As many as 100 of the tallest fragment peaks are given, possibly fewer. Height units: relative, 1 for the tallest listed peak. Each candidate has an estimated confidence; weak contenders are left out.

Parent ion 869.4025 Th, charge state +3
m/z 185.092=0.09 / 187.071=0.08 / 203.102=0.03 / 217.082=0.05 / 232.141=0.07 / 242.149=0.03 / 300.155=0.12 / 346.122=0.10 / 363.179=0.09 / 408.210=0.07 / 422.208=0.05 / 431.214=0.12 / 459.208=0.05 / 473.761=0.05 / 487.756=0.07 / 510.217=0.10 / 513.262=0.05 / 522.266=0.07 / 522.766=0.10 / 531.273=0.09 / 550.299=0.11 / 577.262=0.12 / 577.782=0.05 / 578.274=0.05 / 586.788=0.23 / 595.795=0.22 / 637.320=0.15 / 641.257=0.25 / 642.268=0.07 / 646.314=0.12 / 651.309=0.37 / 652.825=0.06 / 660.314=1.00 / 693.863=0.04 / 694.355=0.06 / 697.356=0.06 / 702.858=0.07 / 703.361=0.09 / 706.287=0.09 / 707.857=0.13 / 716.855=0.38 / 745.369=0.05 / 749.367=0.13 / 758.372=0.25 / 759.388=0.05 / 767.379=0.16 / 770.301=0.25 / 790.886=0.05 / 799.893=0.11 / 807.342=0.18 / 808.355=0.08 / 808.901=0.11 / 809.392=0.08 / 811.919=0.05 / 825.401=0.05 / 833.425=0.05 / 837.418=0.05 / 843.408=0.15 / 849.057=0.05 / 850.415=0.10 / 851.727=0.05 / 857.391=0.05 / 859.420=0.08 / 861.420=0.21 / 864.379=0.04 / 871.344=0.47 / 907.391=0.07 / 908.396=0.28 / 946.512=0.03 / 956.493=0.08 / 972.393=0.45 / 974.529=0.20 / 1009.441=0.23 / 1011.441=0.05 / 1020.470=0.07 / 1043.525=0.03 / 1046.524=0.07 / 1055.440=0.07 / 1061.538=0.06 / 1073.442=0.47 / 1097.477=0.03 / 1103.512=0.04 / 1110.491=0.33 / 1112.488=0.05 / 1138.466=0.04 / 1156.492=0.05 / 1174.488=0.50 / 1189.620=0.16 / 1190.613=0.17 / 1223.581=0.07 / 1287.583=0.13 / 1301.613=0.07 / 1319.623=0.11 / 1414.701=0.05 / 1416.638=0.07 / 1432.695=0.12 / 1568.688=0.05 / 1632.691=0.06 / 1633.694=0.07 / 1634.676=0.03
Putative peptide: EGLLHSSHISEELTTTTEMM[+15.9949]MGR - likely; alternatively EGLLHSSHISEELTTTTEMMM[+15.9949]GR - long shot
Protein: Beta-parvin (PARVB, Q9HBI1) | Position in protein: 214-236 | Taxon: Homo sapiens | Precursor neutral mass: 2605.186 Da
Fragment annotation, assuming the first: 232.141 [y2 +GR]; 363.179 [y3 +M]; 510.217 [y4 +M[+15.9949]]; 641.257 [y5 +M]; 770.301 [y6 +E]; 871.344 [y7 +T]; 972.393 [y8 +T]; 1073.442 [y9 +T]; 1174.488 [y10 +T]; 1287.583 [y11 +L]; 1632.691 [y14 +SEE]; 1097.477 [y19 2+]; 187.071 [b2 +EG]; 300.155 [b3 +L]; 550.299 [b5 +LH]; 861.420 [b8 +SSH]; 431.214 [b8 2+]; 487.756 [b9 2+ +I]; 1061.538 [b10 +S]; 531.273 [b10 2+]; 595.795 [b11 2+ +E]; 1319.623 [b12 +E]; 660.314 [b12 2+]; 1432.695 [b13 +L]; 716.855 [b13 2+]; 767.379 [b14 2+ +T]; 577.262 [y5-CH4SO]; 908.396 [y8-CH4SO]; 1009.441 [y9-CH4SO]; 1055.440 [y9-H2O]; 1110.491 [y10-CH4SO]; 1223.581 [y11-CH4SO]; 1568.688 [y14-CH4SO]; 864.379 [y15-H2O 2+]; 843.408 [b8-H2O]; 422.208 [b8-H2O 2+]; 956.493 [b9-H2O]; 1043.525 [b10-H2O]; 522.266 [b10-H2O 2+]; 586.788 [b11-H2O 2+]; 1301.613 [b12-H2O]; 651.309 [b12-H2O 2+]; 1414.701 [b13-H2O]; 707.857 [b13-H2O 2+]; 758.372 [b14-H2O 2+]; 808.901 [b15-H2O 2+]; 859.420 [b16-H2O 2+]; 833.425 [a8]; 185.092 [internal TT-H2O]; 203.102 [internal TT]; 217.082 [internal SE]; 346.122 [internal SEE]; 459.208 [internal ISEE]; 1633.694 [y14 M+1]

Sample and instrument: The sample was prepared from Homo sapiens. The sample: material: peripheral blood mononuclear cell nuclear extract; treatment: none (nuclear proteome); extract: nuclear extract, FASP digest; method: label-free, SAX fractionation; fraction: SAX pH 4. Protease for the digest: trypsin. Fragmented by HCD.